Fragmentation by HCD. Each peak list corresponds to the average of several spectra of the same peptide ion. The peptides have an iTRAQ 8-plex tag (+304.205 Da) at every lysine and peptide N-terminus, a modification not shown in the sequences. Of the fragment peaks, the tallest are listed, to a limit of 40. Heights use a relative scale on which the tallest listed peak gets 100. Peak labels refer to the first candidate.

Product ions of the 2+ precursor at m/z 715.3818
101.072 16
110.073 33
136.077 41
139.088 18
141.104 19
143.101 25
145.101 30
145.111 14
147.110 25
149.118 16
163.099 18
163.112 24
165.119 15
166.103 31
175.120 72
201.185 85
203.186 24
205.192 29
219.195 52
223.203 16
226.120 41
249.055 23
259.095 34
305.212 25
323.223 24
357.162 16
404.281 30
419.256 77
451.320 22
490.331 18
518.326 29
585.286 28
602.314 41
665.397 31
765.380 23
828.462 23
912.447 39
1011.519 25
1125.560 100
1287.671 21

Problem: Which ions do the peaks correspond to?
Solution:
| m/z | ion |
|---|---|
| 419.26 | b1 |
| 175.12 | y1 |
| 136.08 | imm(Y) |
| 602.31 | y5 |
| 912.45 | y7 |
| 665.40 | b3 |
| 518.33 | b2 |
| 585.29 | y5-NH3 |
| 305.21 | whole tag |
| 1011.52 | y8 |
| 828.46 | b4 |
| 765.38 | y6 |
| 490.33 | a2 |
| 357.16 | internal-PQM |
| 101.07 | imm(Q) |

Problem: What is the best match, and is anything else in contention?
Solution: NVFYPQMAR (firm, 99%)

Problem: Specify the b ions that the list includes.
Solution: b1, b2, b3 and b4.

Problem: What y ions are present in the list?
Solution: y1, y5, y6, y7 and y8.

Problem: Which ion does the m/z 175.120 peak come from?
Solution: m/z 175.120 is assigned as y1, that is, the last residue (R), charge 1+.

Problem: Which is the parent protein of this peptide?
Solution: Protein YeeZ (yeeZ, P0AD12), residues 221 to 229.